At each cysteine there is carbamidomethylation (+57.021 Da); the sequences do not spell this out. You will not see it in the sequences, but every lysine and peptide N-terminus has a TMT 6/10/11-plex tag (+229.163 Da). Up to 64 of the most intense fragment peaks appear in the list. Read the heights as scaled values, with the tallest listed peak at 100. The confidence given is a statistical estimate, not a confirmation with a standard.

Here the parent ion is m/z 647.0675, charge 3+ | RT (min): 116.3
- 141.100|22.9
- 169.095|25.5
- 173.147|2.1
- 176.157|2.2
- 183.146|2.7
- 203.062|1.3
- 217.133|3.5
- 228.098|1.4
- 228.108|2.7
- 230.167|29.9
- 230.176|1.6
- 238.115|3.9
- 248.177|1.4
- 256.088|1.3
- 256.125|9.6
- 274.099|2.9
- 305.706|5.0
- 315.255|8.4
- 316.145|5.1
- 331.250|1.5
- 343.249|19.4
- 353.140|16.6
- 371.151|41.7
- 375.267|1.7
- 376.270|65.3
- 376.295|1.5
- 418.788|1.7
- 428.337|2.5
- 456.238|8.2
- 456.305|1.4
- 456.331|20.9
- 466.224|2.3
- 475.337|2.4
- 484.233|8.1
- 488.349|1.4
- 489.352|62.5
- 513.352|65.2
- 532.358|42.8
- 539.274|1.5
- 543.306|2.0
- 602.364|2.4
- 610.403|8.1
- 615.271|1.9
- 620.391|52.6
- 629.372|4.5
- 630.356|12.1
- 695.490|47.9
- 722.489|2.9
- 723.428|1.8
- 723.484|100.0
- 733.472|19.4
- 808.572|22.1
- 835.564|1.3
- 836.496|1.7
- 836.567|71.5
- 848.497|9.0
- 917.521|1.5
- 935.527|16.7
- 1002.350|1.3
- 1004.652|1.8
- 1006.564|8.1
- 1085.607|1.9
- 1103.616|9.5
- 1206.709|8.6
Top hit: LLGPLLPASDLMLK [confident]
Modified residues: only the fixed ones
Molecular formula: C85[13C]8H161N17[15N]2O22S
Monoisotopic mass: 1938.1993 Da
Precursor mass error: -9.6 ppm
Matched intensity: 85%
Backbone bonds with an ion: 13 of 13
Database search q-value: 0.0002
Protein: Glucocorticoid-induced transcript 1 protein (Glcci1, Q8K3I9)
Protein's organism: Mus musculus
Observed mass: 1938.181 Da
Order taken from the database: none
Fragment annotation:
  141.100 internal PA-CO
  169.095 internal PA
  203.062 internal SD
  230.167 tag ion
  238.115 internal PAS-H2O
  256.088 internal ASD-H2O
  256.125 internal PAS
  274.099 internal ASD
  315.255 a_1+
  316.145 internal SDL
  343.249 b_1+
  371.151 internal PASD
  376.270 y_1+
  428.337 a_2+
  456.331 b_2+
  484.233 internal PASDL
  489.352 y_2+
  513.352 b_3+
  543.306 y_8-H2O++
  610.403 b_4+
  615.271 internal PASDLM
  620.391 y_3+
  695.490 a_5+
  723.484 b_5+
  733.472 y_4+
  808.572 a_6+
  836.567 b_6+
  848.497 y_5+
  917.521 y_6-H2O+
  935.527 y_6+
  1004.652 b_8+
  1006.564 y_7+
  1085.607 y_8-H2O+
  1103.616 y_8+
  1206.709 b_10+

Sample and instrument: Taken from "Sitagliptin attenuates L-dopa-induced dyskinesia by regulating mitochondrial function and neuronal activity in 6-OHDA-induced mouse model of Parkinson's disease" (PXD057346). Species: Mus musculus. The sample: run type: fraction series; material: striatum; mixed conditions: vehicle + L-dopa and sitagliptin + L-dopa; fraction: fraction 09. The digestion used trypsin. Instrument = Orbitrap Exploris 240; fragmentation = HCD.